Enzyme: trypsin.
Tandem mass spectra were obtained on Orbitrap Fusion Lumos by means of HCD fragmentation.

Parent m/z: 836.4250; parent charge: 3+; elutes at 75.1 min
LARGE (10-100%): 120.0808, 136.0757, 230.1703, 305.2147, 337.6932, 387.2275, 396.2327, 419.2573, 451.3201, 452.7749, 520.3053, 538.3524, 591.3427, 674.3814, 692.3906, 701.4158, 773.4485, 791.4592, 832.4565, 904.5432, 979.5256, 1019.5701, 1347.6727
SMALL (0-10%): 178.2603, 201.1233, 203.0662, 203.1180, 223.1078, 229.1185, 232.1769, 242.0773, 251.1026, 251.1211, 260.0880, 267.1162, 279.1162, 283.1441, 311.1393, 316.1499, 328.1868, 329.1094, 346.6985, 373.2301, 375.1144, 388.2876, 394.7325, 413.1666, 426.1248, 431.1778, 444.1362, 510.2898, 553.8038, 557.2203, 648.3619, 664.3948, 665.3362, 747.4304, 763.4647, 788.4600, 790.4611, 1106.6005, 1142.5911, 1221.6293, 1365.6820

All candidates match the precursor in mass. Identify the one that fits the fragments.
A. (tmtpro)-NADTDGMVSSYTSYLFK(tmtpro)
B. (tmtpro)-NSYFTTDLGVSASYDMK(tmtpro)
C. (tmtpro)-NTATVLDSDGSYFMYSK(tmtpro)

C.

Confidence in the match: 99%
Explained peaks: 451.3201 y1, 538.3524 y2, 701.4158 y3, 832.4565 y4, 979.5256 y5, 1142.5911 y6, 419.2573 b1, 520.3053 b2, 591.3427 b3, 692.3906 b4, 791.4592 b5, 904.5432 b6, 1019.5701 b7, 1106.6005 b8, 1221.6293 b9, 1365.6820 b11, 674.3814 b4-H2O, 773.4485 b5-H2O, 1347.6727 b11-H2O, 664.3948 a4, 763.4647 a5, 201.1233 int. TV, 203.0662 int. DS, 223.1078 int. SY-CO, 229.1185 int. LD, 242.0773 int. SDG-H2O, 251.1026 int. SY, 251.1211 int. FM-CO, 260.0880 int. SDG, 279.1162 int. FM, 283.1441 int. YF-CO, 311.1393 int. YF, 316.1499 int. LDS, 328.1868 int. VLD, 375.1144 int. DSDG, 431.1778 int. LDSD, 120.0808 F immonium, 136.0757 Y immonium, 305.2147 whole tag